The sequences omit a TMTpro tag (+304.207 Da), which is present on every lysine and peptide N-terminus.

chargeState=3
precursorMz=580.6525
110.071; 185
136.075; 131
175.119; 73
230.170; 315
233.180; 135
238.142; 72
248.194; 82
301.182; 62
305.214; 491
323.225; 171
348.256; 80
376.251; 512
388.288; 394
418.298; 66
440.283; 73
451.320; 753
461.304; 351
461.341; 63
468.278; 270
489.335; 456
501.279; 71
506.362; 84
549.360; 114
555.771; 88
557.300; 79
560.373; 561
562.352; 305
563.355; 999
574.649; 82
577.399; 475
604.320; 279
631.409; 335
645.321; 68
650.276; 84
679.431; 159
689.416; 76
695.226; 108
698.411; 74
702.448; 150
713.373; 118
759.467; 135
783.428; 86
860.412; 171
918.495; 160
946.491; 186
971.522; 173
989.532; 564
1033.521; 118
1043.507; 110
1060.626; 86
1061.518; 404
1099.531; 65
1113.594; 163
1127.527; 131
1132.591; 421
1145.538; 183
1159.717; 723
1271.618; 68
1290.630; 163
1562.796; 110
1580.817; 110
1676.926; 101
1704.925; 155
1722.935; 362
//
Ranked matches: not identified
Precursor neutral mass: 1738.936 Da

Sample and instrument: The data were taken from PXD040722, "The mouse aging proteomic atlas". Material from Mus musculus was analysed. Proteomic atlas of aging across eight mouse tissues (aorta, brain, heart, kidney, liver, lung, gastrocnemius muscle, abdominal skin) from male mice aged 6, 15, 24 and 30 months, with 4 biological replicates per age. Whole-tissue lysates and, for five tissues, a low-soluble protein-enriched fraction were analysed with TMT16plex labelling, so each multiplexed run combines all ages. The sample: strain: C57BL/6J; genotype: wild type; mixed in run: ages 6, 15, 24 and 30 months. The digesting enzyme was trypsin. What were the spectra measured on? Orbitrap Fusion Lumos.